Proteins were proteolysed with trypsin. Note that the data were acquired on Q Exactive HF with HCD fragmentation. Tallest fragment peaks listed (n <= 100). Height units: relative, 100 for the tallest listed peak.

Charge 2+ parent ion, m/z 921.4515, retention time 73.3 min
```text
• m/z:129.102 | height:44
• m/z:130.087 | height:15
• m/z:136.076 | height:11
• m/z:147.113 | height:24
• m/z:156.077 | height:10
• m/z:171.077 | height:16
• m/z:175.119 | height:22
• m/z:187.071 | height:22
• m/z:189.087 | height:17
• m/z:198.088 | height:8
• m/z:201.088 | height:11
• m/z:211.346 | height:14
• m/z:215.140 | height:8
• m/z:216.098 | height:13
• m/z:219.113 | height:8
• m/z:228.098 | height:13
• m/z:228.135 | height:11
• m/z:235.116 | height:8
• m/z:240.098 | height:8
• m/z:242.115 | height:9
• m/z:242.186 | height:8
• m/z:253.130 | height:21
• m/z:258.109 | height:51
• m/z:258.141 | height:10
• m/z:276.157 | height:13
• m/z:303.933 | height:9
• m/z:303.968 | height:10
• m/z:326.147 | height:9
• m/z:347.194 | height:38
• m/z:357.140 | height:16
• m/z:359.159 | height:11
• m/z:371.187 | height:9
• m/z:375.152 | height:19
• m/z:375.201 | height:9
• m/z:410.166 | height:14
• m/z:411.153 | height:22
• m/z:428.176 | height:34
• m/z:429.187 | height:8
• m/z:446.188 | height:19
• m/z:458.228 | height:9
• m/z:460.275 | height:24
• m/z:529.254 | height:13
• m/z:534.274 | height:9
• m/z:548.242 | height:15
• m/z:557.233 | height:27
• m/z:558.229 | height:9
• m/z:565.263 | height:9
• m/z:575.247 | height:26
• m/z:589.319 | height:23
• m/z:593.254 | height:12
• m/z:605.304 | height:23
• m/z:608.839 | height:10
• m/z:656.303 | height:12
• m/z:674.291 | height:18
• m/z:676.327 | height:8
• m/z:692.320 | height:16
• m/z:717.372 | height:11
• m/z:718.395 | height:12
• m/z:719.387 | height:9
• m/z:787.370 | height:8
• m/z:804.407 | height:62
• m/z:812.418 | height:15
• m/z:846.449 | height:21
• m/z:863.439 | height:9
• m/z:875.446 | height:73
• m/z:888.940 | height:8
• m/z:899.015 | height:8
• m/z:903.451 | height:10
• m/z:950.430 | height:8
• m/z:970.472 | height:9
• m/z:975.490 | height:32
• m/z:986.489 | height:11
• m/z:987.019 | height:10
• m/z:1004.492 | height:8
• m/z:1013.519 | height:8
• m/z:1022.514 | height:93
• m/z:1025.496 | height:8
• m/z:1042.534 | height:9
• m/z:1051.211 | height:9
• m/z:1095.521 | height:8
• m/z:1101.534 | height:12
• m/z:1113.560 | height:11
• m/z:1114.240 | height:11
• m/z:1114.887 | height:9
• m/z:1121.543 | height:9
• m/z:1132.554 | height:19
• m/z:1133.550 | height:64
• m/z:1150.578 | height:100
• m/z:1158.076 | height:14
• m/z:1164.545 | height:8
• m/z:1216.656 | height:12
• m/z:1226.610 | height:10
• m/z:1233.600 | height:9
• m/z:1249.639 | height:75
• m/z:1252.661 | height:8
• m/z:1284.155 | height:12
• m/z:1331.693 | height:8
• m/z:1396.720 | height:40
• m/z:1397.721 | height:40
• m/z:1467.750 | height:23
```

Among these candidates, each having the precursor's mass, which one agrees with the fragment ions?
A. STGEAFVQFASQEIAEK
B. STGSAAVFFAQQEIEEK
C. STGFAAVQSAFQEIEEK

A, which is STGEAFVQFASQEIAEK.

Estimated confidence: 0.99
Peak identities: y1-H2O 129.102, y1-NH3 130.087, y1 147.113, b2-H2O 171.077, int GE 187.071, b2 189.087, int SQ-H2O 198.088, int EA 201.088, int SQ 216.098, int AF 219.113, b3-H2O 228.098, int VQ 228.135, int QE-H2O 240.098, int QE 258.109, y2-H2O 258.141, y2 276.157, y3 347.194, b4-H2O 357.140, int TGEA 359.159, b4 375.152, int FVQ 375.201, b5-H2O 428.176, b5 446.188, int SQEI 458.228, y4 460.275, a6 565.263, b6-H2O 575.247, y5 589.319, b6 593.254, b7 692.320, y6 717.372, y7-NH3 787.370, y7 804.407, y8 875.446, b9-NH3 950.430, y9-H2O 1004.492, y9 1022.514, y10-H2O 1132.554, y10-NH3 1133.550, y10 1150.578, y11 1249.639, y12 1396.720, y12 13C 1397.721, y13 1467.750